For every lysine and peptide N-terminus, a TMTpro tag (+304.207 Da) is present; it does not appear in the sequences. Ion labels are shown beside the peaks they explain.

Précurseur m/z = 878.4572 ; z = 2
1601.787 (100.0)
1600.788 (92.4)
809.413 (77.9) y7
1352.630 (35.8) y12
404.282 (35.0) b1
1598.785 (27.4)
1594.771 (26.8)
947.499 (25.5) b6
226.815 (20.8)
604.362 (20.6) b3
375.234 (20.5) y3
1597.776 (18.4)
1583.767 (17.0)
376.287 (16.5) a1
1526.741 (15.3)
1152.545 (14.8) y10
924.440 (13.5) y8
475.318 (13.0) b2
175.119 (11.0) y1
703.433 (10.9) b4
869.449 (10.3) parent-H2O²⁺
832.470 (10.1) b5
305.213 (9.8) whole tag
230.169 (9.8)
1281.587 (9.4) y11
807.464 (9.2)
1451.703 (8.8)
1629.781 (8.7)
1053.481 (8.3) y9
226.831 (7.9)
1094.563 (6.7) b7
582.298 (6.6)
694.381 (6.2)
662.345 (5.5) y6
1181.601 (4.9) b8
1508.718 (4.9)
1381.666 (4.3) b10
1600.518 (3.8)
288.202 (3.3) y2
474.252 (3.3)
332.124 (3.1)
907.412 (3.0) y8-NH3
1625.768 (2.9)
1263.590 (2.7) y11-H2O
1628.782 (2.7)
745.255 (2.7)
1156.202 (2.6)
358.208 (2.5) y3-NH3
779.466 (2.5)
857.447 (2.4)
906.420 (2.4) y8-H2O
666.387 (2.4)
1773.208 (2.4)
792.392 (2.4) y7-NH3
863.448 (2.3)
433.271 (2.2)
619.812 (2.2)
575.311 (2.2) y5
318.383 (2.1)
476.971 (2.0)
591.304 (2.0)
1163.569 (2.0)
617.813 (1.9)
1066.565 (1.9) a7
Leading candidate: VAEVEDFSAESIR (secure, 99%)
Formula: C70[13C]7H123N17[15N]2O27
Calculated monoisotopic mass: 1754.9011 Da
Precursor error: -0.7 ppm
Matched intensity: 47%
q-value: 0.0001
Protein: PilZ domain-containing protein (Bd3100, Q6MIQ1)
Position in protein: 139-151
Protein's organism: Bdellovibrio bacteriovorus
Observed mass: 1754.900 Da
Order not fixed by the main ion series: A9-E10

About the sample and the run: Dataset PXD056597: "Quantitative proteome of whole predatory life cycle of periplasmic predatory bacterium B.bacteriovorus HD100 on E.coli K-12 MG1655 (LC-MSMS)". The sample was prepared from Bdellovibrio bacteriovorus HD100. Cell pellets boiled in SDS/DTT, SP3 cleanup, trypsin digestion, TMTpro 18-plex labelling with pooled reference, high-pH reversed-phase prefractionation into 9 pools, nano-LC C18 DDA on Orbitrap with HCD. Recorded for this sample: strain: HD100 and K-12 MG1655; material: cell pellet; genotype: wild type; medium: Ca/HEPES buffer. The protease used was trypsin. The mass spectrometer used for acquisition was Orbitrap Fusion Lumos.